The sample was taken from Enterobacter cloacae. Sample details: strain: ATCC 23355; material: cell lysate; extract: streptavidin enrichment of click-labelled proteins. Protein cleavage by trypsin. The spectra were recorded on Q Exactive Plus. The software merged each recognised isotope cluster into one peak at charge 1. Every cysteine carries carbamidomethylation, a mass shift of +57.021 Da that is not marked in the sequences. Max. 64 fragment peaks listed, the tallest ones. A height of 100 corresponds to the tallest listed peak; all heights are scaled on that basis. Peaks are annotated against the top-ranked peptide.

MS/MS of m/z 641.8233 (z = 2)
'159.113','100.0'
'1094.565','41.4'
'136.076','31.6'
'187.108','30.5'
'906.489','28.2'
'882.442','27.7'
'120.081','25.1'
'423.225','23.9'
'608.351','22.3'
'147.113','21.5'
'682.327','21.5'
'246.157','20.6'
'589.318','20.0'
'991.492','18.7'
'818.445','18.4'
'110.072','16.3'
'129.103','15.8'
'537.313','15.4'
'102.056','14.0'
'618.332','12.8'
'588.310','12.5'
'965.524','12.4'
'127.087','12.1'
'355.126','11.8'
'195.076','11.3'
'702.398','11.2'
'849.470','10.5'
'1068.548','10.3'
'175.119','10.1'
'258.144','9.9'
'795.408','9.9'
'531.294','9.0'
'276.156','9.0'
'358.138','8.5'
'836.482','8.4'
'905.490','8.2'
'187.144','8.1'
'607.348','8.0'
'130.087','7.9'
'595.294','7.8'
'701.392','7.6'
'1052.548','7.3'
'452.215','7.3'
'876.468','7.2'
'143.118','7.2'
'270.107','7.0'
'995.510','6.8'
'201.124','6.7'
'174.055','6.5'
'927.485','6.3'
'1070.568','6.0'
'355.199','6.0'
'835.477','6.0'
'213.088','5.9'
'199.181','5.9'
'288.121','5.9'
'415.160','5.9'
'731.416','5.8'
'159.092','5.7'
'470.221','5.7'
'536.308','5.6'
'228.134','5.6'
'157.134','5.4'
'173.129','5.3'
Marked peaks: a1 = 102.056, y1-18 = 129.103, y1-17 = 130.087, y1 = 147.113, b2-18 = 213.088, b3-18 = 270.107, b3 = 288.121, b5-18 = 470.221, y5-64 = 531.294, y5 = 595.294, y6-64 = 618.332, y6 = 682.327, y7-64 = 731.416, y7 = 795.408, y8-64 = 818.445, y8 = 882.442, y10 = 1052.548
Suggested sequence: ETGLSLSGLM[Oxidation]MK (0.50) or ETGLSLSGLMM[Oxidation]K (0.45)
These differ only in where the modification sits.
Measured neutral mass: 1281.632 Da